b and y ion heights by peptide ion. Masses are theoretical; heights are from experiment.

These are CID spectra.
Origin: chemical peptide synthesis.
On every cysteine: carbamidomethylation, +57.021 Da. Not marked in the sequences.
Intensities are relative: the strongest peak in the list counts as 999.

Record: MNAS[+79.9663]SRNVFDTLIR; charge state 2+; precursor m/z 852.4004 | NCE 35
401.287 ... 10 (y3), 484.126 ... 20 (b4), 502.335 ... 999 (y4), 567.325 ... 50 (y9++), 601.737 ... 30 (b10++), 610.841 ... 599 (y10++)
617.362 ... 100 (y5), 694.340 ... 70 (y11++), 727.259 ... 70 (b6), 729.859 ... 50 (y12++), 764.430 ... 90 (y6), 765.345 ... 30 (b13++)
786.880 ... 50 (y13++), 863.499 ... 20 (y7), 940.371 ... 30 (b8), 977.541 ... 110 (y8), 1087.439 ... 40 (b9), 1202.466 ... 300 (b10)
1303.514 ... 10 (b11), 1529.682 ... 40 (b13)

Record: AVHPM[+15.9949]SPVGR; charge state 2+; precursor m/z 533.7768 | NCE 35
175.119 ... 30 (y1), 232.140 ... 20 (y2), 308.172 ... 559 (b3), 380.195 ... 170 (y7++), 405.224 ... 20 (b4), 418.210 ... 10 (b8++)
428.262 ... 40 (y4), 448.724 ... 849 (y8++), 498.258 ... 40 (y9++), 515.294 ... 170 (y5), 639.292 ... 30 (b6), 662.329 ... 50 (y6)
759.382 ... 999 (y7), 835.413 ... 20 (b8), 892.435 ... 30 (b9), 896.441 ... 30 (y8)

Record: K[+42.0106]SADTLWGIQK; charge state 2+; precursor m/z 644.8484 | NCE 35
258.145 ... 310 (b2), 275.171 ... 190 (y2), 329.182 ... 140 (b3), 329.674 ... 30 (b6++), 372.724 ... 10 (y6++), 388.255 ... 80 (y3)
444.209 ... 410 (b4), 445.277 ... 989 (y4), 451.224 ... 10 (b8++), 480.761 ... 30 (y8++), 507.766 ... 20 (b9++), 516.280 ... 40 (y9++)
545.257 ... 110 (b5), 559.796 ... 60 (y10++), 571.796 ... 80 (b10++), 631.356 ... 999 (y5), 658.341 ... 140 (b6), 744.440 ... 400 (y6)
844.420 ... 340 (b7), 845.488 ... 679 (y7), 901.441 ... 120 (b8), 960.515 ... 659 (y8), 1014.525 ... 360 (b9), 1031.552 ... 659 (y9)
1118.584 ... 230 (y10), 1142.584 ... 240 (b10)

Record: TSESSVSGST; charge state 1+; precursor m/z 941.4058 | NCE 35
351.151 ... 17 (y4), 450.219 ... 152 (y5), 492.194 ... 34 (b5), 537.251 ... 406 (y6), 591.262 ... 576 (b6), 624.284 ... 372 (y7)
678.294 ... 203 (b7), 735.316 ... 322 (b8), 753.326 ... 169 (y8), 822.348 ... 999 (b9), 840.358 ... 85 (y9)

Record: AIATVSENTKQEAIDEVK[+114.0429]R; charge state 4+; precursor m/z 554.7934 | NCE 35
185.128 ... 30 (b2), 417.257 ... 10 (y2), 516.325 ... 10 (y3), 537.283 ... 10 (y8++), 587.631 ... 70 (y14+++), 620.653 ... 60 (y15+++)
654.336 ... 140 (y16+++), 672.356 ... 130 (b7), 678.015 ... 999 (y17+++), 760.395 ... 20 (y5)

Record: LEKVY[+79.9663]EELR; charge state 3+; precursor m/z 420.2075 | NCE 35
175.119 ... 50 (y1), 243.134 ... 110 (b2), 288.203 ... 270 (y2), 357.167 ... 100 (b5++), 371.229 ... 30 (b3), 395.163 ... 50 (y5++)
444.697 ... 40 (y6++), 470.297 ... 90 (b4), 486.210 ... 70 (b7++), 508.744 ... 999 (y7++), 546.288 ... 160 (y4), 573.266 ... 629 (y8++)
713.327 ... 20 (b5), 789.318 ... 40 (y5), 842.370 ... 20 (b6), 888.386 ... 20 (y6)

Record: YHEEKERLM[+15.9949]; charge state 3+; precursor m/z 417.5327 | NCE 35
166.053 ... 60 (y1), 279.137 ... 30 (y2), 301.130 ... 410 (b2), 344.158 ... 10 (b5++), 346.692 ... 100 (y5++), 408.680 ... 30 (b6++)
411.213 ... 130 (y6++), 430.172 ... 280 (b3), 435.238 ... 180 (y3), 475.734 ... 290 (y7++), 486.730 ... 50 (b7++), 543.272 ... 100 (b8++)
544.264 ... 999 (y8++), 559.215 ... 80 (b4), 564.281 ... 240 (y4), 687.310 ... 20 (b5), 692.376 ... 20 (y5), 821.419 ... 20 (y6)

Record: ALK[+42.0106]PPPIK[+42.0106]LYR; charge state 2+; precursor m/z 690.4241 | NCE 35
355.234 ... 400 (b3), 513.311 ... 260 (y8++), 598.364 ... 230 (y9++), 928.561 ... 40 (y7), 1025.614 ... 999 (y8)